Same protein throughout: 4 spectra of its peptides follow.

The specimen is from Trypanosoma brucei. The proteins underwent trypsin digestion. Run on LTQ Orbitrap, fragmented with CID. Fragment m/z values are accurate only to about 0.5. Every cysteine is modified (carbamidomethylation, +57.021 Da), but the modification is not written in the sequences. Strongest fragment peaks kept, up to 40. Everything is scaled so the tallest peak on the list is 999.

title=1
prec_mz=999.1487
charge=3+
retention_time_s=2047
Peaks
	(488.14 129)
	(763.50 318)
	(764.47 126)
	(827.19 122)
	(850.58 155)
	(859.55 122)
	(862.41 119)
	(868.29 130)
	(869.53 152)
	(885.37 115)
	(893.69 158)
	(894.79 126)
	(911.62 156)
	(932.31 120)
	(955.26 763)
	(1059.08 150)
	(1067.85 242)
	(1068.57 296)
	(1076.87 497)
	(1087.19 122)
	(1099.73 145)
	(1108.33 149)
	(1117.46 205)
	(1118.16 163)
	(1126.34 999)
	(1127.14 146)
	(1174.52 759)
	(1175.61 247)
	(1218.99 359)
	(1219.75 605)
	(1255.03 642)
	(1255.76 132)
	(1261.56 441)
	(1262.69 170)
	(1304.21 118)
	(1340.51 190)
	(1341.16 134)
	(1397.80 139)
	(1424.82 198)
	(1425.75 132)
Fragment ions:
763.50 y7
862.41 y8 +V
1174.52 y11 +PSQ
1261.56 y12 +S
1424.82 y13 +Y
869.53 y16(2+) +GKQ
955.26 y18(2+) +GN
1076.87 y20(2+) +QD
1126.34 y21(2+) +V
1218.99 y22(2+) +W
1340.51 y25(2+) +GDA
1397.80 y26(2+) +N
932.31 y26(3+)
868.29 b16(2+)
911.62 b17(2+) +S
1304.21 b25(2+)
488.14 b5 or y4
1255.03 y23(2+) or b24(2+)
764.47 y7 iso1
1175.61 y11 iso1
1262.69 y12 iso1
1425.75 y13 iso1
Suggested sequence: SNNGDAWVQDGNGKQYSPSQVGAFVLEK (99%)

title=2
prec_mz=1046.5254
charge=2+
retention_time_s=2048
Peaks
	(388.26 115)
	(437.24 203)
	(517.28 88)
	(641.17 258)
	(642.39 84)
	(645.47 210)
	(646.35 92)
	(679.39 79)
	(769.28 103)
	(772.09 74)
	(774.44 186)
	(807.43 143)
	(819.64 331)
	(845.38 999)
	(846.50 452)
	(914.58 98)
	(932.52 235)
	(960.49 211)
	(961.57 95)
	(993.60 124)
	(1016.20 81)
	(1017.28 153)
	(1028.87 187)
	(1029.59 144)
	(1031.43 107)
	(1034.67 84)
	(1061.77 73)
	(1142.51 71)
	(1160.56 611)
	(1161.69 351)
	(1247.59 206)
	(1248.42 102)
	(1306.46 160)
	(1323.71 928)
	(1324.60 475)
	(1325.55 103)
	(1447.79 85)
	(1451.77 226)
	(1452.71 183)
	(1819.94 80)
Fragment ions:
388.26 y3 +NVR
517.28 y4 +E
645.47 y5 +K
774.44 y6 +E
845.38 y7 +A
960.49 y8 +D
1160.56 y10 +VT
1323.71 y11 +Y
1451.77 y12 +K
819.64 y13(2+) +W
641.17 b5
769.28 b6 +K
932.52 b7 +Y
1031.43 b8 +V
1247.59 b10 +TD
1447.79 b12 +AE
1142.51 y10-H2O
437.24 b4-H2O
914.58 b7-H2O
646.35 y5 iso1
846.50 y7 iso1
961.57 y8 iso1
1161.69 y10 iso1
1248.42 b10 iso1
1324.60 y11 iso1
1452.71 y12 iso1
Suggested sequence: (pyro)-QLTEWKYVTDAEKENVR (99%)

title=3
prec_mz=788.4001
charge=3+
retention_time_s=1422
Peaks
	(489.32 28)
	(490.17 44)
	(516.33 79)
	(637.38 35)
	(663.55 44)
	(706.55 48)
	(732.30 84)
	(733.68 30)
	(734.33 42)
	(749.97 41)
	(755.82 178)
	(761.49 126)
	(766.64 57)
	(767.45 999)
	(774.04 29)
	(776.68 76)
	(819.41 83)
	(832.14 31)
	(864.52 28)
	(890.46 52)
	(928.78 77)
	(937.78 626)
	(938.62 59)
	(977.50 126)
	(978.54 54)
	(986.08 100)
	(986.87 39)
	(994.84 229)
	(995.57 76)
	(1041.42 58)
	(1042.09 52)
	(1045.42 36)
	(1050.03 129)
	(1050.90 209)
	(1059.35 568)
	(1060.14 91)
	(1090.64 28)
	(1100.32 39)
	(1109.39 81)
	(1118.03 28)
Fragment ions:
516.33 y4
819.41 y7 +STD
890.46 y8 +A
977.50 y9 +S
489.32 y9(2+)
1090.64 y10 +L
832.14 y15(2+)
937.78 y17(2+) +PN
994.84 y18(2+) +N
1059.35 y19(2+) +E
490.17 b4
637.38 b11(2+)
1109.39 b20(2+)
1050.03 y19-H2O(2+)
732.30 y6 or y13(2+)
978.54 y9 iso1
Suggested sequence: VM(ox)ENPNVTKDELSASTDKLQK (99%)

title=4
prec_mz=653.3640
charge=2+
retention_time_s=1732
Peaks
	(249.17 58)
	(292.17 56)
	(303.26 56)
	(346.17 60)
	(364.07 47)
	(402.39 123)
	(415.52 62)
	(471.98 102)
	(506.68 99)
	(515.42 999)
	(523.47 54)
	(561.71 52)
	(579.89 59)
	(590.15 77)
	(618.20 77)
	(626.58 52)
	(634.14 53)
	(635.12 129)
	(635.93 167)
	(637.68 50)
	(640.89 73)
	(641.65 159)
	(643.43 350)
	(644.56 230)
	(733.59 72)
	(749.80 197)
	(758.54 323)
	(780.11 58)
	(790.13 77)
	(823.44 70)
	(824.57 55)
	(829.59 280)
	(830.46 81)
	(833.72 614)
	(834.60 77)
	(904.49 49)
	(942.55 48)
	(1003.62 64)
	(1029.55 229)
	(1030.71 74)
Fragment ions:
303.26 y2 +QR
402.39 y3 +V
515.42 y4 +L
643.43 y5 +K
758.54 y6 +D
829.59 y7 +A
415.52 y7(2+)
942.55 y8 +L
471.98 y8(2+)
1029.55 y9 +S
579.89 y10(2+) +E
904.49 b8
1003.62 b9 +V
346.17 b3-H2O
249.17 a2
830.46 y7 iso1
1030.71 y9 iso1
Suggested sequence: FESLADKLVQR (99%)

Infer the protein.
Heat shock 70 kDa protein, mitochondrial, putative (Tb06.4F7.750, Q585X3).

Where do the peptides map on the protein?
SNNGDAWVQDGNGKQYSPSQVGAFVLEK (120-147), FESLADKLVQR (325-335), QLTEWKYVTDAEKENVR (569-585), VMENPNVTKDELSASTDKLQK (594-614).

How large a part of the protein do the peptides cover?
That is 77 of 657 residues, so 12%.